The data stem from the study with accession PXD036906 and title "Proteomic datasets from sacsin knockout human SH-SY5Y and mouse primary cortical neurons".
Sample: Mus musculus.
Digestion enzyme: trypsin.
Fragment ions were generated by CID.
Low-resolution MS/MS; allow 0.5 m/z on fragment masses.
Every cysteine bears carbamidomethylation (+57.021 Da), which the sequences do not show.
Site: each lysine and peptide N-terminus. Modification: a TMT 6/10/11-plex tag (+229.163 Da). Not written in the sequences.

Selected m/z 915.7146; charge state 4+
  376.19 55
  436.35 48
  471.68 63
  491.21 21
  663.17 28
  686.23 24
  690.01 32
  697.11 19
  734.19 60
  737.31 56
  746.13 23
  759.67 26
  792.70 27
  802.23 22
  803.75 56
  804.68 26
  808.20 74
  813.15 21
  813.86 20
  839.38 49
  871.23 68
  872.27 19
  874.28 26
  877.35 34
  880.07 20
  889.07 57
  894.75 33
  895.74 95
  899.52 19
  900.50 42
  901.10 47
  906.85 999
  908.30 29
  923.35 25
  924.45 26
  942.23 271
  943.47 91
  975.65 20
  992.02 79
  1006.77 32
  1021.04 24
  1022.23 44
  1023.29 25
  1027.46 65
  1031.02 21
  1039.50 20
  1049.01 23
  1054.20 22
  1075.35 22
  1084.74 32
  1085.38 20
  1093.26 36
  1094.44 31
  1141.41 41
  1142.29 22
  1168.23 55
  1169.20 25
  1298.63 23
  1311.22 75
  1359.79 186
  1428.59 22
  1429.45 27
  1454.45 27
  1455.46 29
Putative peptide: YLLDHAPPEILDAVEENGETCLHQAAALGQR (secure, 99%)
Formula: C156[13C]4H252N43[15N]O52S; Matched intensity: 50%; Bond coverage: 8 of 30; Taxon: Mus musculus; Precursor neutral mass: 3658.829 Da; Stretches of unproven order: Y1-D4, P8-I10, L11-D12, A13-C21, L22-Q24, A25-R31
Fragment annotation: [(686.23, "y7"), (1027.46, "y19^2"), (1141.41, "y21^2"), (1311.22, "y24^2"), (1359.79, "y25^2"), (906.85, "y25^3"), (734.19, "b4"), (871.23, "b5"), (1298.63, "b21^2"), (942.23, "y17^2 or b6"), (872.27, "b5 isotope")]